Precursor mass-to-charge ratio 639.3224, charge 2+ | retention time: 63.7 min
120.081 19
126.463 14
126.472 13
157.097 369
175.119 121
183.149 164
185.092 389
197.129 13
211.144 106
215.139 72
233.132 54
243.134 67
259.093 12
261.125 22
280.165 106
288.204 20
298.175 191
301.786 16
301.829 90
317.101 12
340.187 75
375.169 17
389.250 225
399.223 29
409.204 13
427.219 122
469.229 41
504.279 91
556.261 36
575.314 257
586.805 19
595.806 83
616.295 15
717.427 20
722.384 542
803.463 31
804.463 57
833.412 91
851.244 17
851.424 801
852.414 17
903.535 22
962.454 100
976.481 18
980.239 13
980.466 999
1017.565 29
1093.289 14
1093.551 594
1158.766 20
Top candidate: SPLEEFADTLR 99%
Mods: none
Calculated mass: 1276.6299 Da
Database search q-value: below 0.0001
Protein: Small ribosomal subunit protein uS5 (SMACR_07419, A0A8S8ZMB3)
Location: 248-258
Taxon: Sordaria macrospora
Measured neutral mass: 1276.630 Da
Peak labels: {"120.081": "F immonium", "157.097": "a2", "175.119": "y1", "183.149": "int(PL-CO)", "185.092": "b2", "197.129": "int(TL-H2O)", "211.144": "int(PL)", "215.139": "int(TL)", "243.134": "int(LE)", "259.093": "int(EE)", "280.165": "b3-H2O", "288.204": "y2", "298.175": "b3", "340.187": "int(PLE)", "389.250": "y3", "399.223": "a4", "409.204": "b4-H2O", "427.219": "b4", "469.229": "int(PLEE)", "504.279": "y4", "556.261": "b5", "575.314": "y5", "586.805": "y10-H2O^2+", "595.806": "y10^2+", "616.295": "int(PLEEF)", "722.384": "y6", "833.412": "y7-H2O", "851.424": "y7", "962.454": "y8-H2O", "980.466": "y8", "1093.551": "y9"}

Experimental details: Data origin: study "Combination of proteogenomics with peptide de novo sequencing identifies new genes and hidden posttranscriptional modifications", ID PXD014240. Sample from Sordaria macrospora. The sample: strain: R19027 (wild type); genotype: wild type; genome: PRJNA391581; material: mycelium; time: 7 days; medium: BMM liquid medium; method: trypsin digestion, pH 8. Protease: trypsin.